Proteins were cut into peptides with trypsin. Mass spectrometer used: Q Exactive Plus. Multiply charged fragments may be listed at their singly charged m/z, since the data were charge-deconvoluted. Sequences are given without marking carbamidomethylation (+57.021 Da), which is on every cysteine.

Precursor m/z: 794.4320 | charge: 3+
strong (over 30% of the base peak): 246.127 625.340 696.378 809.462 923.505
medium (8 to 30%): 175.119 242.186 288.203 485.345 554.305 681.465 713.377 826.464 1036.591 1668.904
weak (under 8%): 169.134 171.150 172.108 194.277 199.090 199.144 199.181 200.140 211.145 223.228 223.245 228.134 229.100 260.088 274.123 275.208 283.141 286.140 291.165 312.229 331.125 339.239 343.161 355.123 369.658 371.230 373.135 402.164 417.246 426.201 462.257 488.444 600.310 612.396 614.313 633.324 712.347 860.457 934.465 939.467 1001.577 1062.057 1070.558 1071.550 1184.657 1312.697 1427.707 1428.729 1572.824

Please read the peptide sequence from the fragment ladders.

Precursor (3+) at m/z 794.4320: neutral mass 2380.274 Da.

Start at 19.018 (water plus a proton) and follow the y series from the C-terminus:
y1 175.119: +156.101 = R
y2 288.203: +113.084 = L/I
y3 417.246: +129.043 = E
y4 554.305: +137.059 = H
y5 625.340: +71.035 = A
y6 696.378: +71.038 = A
y7 809.462: +113.084 = L/I
y8 923.505: +114.043 = N
y9 1036.591: +113.086 = L/I
y11 1312.697: +276.106 = a gap consistent with E + F
y ion 1668.904: +356.207 = a stretch that the mass alone does not identify
Remainder from the last y ion to MH+: 712.38 = a stretch that the mass alone does not identify

b series, N-terminal residue first, counted from a proton (1.007):
b2 242.186: +241.179 = a gap consistent with K + L/I
b3 371.230: +129.044 = E
b5 614.313: +243.083 = a gap consistent with D + Q, or E + N, or G + W
b6 713.377: +99.064 = V
b7 826.464: +113.087 = L/I
b ion 1572.824: +746.360 = a stretch that the mass alone does not identify

Joining the ladders at b 826.464 and y 1312.697: 243.13 = a gap consistent with D + K, or R + S

Result: <gap 241.179>E<gap 243.083>VL<gap 243.13><gap 276.106>LNLAAHELR, incomplete where a mass is shown. L = Leu or Ile.

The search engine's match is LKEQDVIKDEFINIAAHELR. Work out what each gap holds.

241.179 = LK (calculated 241.179)
243.083 = QD (calculated 243.086)
243.13 = KD (calculated 243.122)
276.106 = EF (calculated 276.111)
The peptide's calculated mass is 2380.275 Da.

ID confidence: very high, 99%
Matched peaks:
| m/z | ion |
|---|---|
| 696.378 | y6 |
| 923.505 | y8 |
| 625.340 | y5 |
| 809.462 | y7 |
| 242.186 | b2 |
| 554.305 | y4 |
| 288.203 | y2 |
| 713.377 | b6 |
| 826.464 | b7 |
| 1036.591 | y9 |
| 175.119 | y1 |
| 1668.904 | y14 |
| 614.313 | b5 |
| 200.140 | internal-IN-CO |
| 1572.824 | b13 |
| 371.230 | b3 |
| 228.134 | internal-IN |
| 1312.697 | y11 |
| 417.246 | y3 |
| 373.135 | internal-EQD |
| 1070.558 | y18²⁺ |
| 343.161 | internal-QDV |
| 355.123 | internal-EQD-H2O |
| 462.257 | y8²⁺ |